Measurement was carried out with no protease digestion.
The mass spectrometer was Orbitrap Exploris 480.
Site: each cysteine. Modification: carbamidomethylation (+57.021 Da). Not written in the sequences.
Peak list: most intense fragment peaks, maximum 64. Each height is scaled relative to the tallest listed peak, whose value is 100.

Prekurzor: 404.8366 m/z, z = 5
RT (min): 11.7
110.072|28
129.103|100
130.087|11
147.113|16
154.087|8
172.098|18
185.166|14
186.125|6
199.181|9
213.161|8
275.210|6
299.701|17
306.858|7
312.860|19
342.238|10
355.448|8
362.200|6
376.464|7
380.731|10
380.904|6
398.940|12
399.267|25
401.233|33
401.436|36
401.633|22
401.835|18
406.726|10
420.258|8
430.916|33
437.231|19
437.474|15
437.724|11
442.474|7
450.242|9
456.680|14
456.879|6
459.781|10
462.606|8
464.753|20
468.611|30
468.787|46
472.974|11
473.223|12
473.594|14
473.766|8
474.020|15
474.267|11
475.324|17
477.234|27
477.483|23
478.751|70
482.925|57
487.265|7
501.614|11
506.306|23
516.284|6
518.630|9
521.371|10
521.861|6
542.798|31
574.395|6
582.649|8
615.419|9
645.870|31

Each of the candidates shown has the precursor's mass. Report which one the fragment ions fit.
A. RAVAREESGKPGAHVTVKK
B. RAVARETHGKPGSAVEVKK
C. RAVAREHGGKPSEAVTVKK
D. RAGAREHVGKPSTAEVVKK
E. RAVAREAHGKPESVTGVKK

A - RAVAREESGKPGAHVTVKK. Tally of matched b and y ions: 14 for A, 5 for B, 6 for C, 4 for D and 3 for E.

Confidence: 0.99
Annotation: imm(H) (110.072); y1-H2O (129.103); y1-NH3 (130.087); y1 (147.113); y2 (275.210); y9³⁺ (312.860); b10³⁺ (362.200); p-H2O⁵⁺ (401.233); p-NH3⁵⁺ (401.436); p-NH3⁵⁺+i (401.633); p-NH3⁵⁺+2i (401.835); b7²⁺ (406.726); y8²⁺ (420.258); b8²⁺ (450.242); y9-H2O²⁺ (459.781); y9²⁺ (468.787); y4 (475.324); b9²⁺ (478.751); b14³⁺ (482.925); b10²⁺ (542.798); y5 (574.395); b17³⁺ (582.649)